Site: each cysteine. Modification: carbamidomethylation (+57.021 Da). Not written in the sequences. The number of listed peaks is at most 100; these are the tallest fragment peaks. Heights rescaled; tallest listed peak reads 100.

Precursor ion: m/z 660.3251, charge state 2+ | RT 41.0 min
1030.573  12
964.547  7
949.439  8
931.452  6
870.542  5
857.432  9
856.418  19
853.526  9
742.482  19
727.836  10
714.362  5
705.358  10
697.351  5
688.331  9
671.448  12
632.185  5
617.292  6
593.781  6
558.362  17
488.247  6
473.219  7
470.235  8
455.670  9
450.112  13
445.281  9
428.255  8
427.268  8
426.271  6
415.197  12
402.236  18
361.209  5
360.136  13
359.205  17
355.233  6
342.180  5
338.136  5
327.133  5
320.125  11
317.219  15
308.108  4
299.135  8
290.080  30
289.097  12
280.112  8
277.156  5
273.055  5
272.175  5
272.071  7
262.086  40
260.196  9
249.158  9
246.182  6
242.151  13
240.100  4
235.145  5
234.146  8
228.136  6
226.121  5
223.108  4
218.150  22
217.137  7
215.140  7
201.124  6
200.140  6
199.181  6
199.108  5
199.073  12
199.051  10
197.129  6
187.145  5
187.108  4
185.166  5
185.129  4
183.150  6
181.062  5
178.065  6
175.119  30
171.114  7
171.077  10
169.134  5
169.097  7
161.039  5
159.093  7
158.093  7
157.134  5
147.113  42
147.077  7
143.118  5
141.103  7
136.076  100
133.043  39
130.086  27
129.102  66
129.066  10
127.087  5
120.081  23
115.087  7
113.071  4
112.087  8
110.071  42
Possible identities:
- CECQALLQVAK, probability 0.99
Mods: only the fixed ones | Elemental formula: C54H94N16O18S2 | Calculated mass: 1318.6373 Da | Mass error: -1.3 ppm | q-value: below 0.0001 | From protein: Phosphodiesterase (PDE2A, G1U4Q4) | Protein positions: 386-396 | Taxon: Oryctolagus cuniculus
Interpreted peaks: 147.113 y1; 218.150 y2; 317.219 y3; 445.281 y4; 558.362 y5; 671.448 y6; 742.482 y7; 870.542 y8; 1030.573 y9; 290.080 b2; 450.112 b3; 129.102 y1-H2O; 130.086 y1-NH3; 200.140 y2-H2O; 201.124 y2-NH3; 427.268 y4-H2O; 428.255 y4-NH3; 272.071 b2-H2O; 632.185 b5-NH3; 133.043 a1; 262.086 a2; 355.233 int LLQ; 360.136 int CQA; 426.271 int QALL; 473.219 int CQAL

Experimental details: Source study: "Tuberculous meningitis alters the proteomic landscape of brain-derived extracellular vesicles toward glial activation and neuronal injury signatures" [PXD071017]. The sample is from Oryctolagus cuniculus. Proteins were proteolysed with trypsin. The data come from Orbitrap Exploris 240.